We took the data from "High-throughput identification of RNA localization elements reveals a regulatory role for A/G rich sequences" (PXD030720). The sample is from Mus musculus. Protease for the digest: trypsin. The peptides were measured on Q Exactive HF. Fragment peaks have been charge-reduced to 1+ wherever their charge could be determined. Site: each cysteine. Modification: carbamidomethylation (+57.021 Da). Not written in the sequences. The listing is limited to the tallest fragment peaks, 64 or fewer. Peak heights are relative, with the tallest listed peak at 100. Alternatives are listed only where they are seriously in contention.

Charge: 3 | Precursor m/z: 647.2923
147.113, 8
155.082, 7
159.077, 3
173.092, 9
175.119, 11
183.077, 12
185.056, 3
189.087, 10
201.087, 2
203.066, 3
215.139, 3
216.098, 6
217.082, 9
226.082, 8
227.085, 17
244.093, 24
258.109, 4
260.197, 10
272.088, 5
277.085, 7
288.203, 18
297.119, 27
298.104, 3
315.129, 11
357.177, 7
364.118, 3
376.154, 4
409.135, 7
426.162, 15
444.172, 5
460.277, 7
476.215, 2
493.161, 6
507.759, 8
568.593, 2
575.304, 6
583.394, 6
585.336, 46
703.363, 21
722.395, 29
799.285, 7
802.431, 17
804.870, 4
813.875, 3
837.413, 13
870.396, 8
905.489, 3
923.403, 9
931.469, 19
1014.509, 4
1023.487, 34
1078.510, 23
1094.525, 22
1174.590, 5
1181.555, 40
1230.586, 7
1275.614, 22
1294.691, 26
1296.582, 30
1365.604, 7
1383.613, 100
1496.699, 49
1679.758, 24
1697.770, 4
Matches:
* EANELSDSAGEDHPAELR: 99%
PTMs: none | Calculated monoisotopic mass: 1938.8555 Da | Error: -0.2 ppm | Protein: ATPase MORC2A (Morc2a, Q69ZX6) | Protein's organism: Mus musculus | Neutral mass: 1938.855 Da | Order taken from the database: E1-A2, G10-D12, P14-E16
What each peak is:
internal-SA: 159.077
a2+: 173.092
y1+: 175.119
b2-H2O+: 183.077
internal-SD-H2O: 185.056
b2+: 201.087
internal-SD: 203.066
internal-SAG: 216.098
internal-NE-H2O: 226.082
internal-NE: 244.093
internal-AGE: 258.109
y2+: 288.203
b3-H2O+: 297.119
b3-NH3+: 298.104
b3+: 315.129
internal-NEL: 357.177
b4-H2O+: 426.162
b4+: 444.172
y5+: 585.336
y6+: 722.395
y16++: 870.396
y9+: 1023.487
y10+: 1094.525
y11+: 1181.555
y12+: 1296.582
y13-H2O+: 1365.604
y13+: 1383.613
y14+: 1496.699